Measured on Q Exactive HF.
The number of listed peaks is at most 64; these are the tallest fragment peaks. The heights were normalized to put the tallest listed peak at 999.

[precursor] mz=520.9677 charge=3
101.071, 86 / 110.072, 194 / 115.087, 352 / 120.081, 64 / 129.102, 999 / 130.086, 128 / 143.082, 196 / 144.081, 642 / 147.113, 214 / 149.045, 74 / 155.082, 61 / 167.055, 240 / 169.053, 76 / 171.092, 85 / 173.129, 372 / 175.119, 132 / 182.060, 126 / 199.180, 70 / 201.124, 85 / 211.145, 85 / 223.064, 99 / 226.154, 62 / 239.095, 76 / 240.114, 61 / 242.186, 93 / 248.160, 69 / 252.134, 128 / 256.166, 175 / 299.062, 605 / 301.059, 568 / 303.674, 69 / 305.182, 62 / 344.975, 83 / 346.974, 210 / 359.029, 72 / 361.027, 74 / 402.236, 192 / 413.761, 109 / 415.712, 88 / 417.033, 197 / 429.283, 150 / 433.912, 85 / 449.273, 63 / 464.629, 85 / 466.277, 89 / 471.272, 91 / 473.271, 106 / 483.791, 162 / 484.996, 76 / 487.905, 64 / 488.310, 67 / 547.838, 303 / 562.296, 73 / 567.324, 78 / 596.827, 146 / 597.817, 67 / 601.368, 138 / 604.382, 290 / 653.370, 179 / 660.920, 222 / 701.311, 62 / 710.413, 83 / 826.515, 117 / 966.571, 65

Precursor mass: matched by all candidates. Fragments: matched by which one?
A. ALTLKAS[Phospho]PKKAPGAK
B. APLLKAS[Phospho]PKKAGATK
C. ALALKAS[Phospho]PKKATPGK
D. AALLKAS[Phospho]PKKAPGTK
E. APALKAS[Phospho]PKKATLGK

Best fit: D

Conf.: 99%
What each peak is:
129.102  y1-H2O
115.087  a2
547.838  y11-H3PO4++
604.382  y12-H3PO4++
660.920  y13-H3PO4++
147.113  y1
143.082  b2
402.236  y4
653.370  y12++
256.166  b3
483.791  y10-H3PO4++
596.827  y11++
601.368  y6
130.086  y1-NH3
826.515  y8
413.761  y8++
473.271  y5
248.160  y2
488.310  p-H3PO4+++
966.571  y10-H3PO4
305.182  y3